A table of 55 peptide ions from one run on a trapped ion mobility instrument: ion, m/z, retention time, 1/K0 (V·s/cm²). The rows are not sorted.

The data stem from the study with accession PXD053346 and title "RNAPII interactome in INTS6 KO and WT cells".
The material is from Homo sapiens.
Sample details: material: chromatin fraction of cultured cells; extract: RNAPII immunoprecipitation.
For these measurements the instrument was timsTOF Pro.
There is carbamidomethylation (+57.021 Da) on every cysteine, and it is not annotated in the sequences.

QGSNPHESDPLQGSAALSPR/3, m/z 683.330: 17.2 min, 1/K0 0.891
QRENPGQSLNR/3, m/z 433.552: 6.7 min, 1/K0 0.707
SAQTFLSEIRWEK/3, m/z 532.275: 31.0 min, 1/K0 0.777
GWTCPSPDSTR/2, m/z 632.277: 14.9 min, 1/K0 0.900
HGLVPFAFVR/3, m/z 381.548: 30.8 min, 1/K0 0.775
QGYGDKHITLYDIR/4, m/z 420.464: 20.0 min, 1/K0 0.736
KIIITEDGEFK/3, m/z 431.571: 19.0 min, 1/K0 0.729
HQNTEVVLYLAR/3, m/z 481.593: 23.7 min, 1/K0 0.778
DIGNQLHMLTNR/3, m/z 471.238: 25.3 min, 1/K0 0.797
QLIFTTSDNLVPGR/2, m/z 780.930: 31.0 min, 1/K0 1.026
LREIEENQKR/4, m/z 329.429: 6.1 min, 1/K0 0.639
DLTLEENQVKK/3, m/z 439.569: 14.7 min, 1/K0 0.733
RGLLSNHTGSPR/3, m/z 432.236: 8.1 min, 1/K0 0.772
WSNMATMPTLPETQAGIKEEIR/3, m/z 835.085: 30.1 min, 1/K0 0.932
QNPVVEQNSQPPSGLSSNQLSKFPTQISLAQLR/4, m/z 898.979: 33.8 min, 1/K0 1.083
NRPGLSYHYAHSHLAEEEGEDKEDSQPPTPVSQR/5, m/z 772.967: 14.8 min, 1/K0 0.948
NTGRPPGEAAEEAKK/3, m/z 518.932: 5.2 min, 1/K0 0.790
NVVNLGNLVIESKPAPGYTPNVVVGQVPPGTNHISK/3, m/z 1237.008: 32.4 min, 1/K0 1.214
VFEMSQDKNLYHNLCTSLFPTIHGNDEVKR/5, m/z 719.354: 30.5 min, 1/K0 0.934
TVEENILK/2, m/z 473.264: 17.1 min, 1/K0 0.804
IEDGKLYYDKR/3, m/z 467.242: 11.3 min, 1/K0 0.761
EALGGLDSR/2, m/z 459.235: 14.6 min, 1/K0 0.801
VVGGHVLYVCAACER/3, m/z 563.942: 18.7 min, 1/K0 0.854
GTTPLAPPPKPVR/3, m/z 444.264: 13.9 min, 1/K0 0.777
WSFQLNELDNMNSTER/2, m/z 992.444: 35.3 min, 1/K0 1.105
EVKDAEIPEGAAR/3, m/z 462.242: 12.0 min, 1/K0 0.784
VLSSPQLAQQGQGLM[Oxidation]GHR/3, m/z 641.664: 17.0 min, 1/K0 0.869
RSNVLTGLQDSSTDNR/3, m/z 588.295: 15.7 min, 1/K0 0.805
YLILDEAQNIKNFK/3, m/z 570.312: 30.2 min, 1/K0 0.862
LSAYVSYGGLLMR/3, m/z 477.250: 33.0 min, 1/K0 0.795
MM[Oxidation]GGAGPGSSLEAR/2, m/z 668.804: 14.0 min, 1/K0 0.919
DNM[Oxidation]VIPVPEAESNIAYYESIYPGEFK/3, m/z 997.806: 41.5 min, 1/K0 1.069
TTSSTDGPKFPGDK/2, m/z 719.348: 11.5 min, 1/K0 0.930
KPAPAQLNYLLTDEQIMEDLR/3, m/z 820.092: 38.6 min, 1/K0 0.947
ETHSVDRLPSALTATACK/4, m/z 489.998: 18.3 min, 1/K0 0.796
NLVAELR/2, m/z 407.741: 20.4 min, 1/K0 0.787
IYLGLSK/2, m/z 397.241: 21.7 min, 1/K0 0.750
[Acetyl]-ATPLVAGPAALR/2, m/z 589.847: 33.2 min, 1/K0 0.885
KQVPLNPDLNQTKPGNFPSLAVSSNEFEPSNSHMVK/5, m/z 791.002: 27.7 min, 1/K0 1.011
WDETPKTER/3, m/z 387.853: 9.1 min, 1/K0 0.757
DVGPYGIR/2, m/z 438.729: 18.3 min, 1/K0 0.766
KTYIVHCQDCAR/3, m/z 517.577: 7.8 min, 1/K0 0.808
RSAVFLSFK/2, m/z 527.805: 23.2 min, 1/K0 0.849
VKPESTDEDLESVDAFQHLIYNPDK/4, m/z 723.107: 32.6 min, 1/K0 0.926
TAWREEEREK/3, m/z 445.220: 6.8 min, 1/K0 0.714
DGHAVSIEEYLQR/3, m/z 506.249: 26.4 min, 1/K0 0.783
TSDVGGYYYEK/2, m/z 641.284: 15.5 min, 1/K0 0.934
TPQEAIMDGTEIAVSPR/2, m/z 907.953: 28.0 min, 1/K0 1.183
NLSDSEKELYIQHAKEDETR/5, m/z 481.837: 16.1 min, 1/K0 0.811
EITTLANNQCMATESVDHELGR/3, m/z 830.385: 24.8 min, 1/K0 1.011
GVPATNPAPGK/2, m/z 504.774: 9.0 min, 1/K0 0.801
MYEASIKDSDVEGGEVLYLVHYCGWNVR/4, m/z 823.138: 36.1 min, 1/K0 1.014
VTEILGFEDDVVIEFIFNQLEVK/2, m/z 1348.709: 43.0 min, 1/K0 1.355
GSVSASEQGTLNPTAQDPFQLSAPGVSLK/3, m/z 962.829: 34.4 min, 1/K0 0.994
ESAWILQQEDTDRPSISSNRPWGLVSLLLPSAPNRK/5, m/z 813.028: 41.4 min, 1/K0 1.023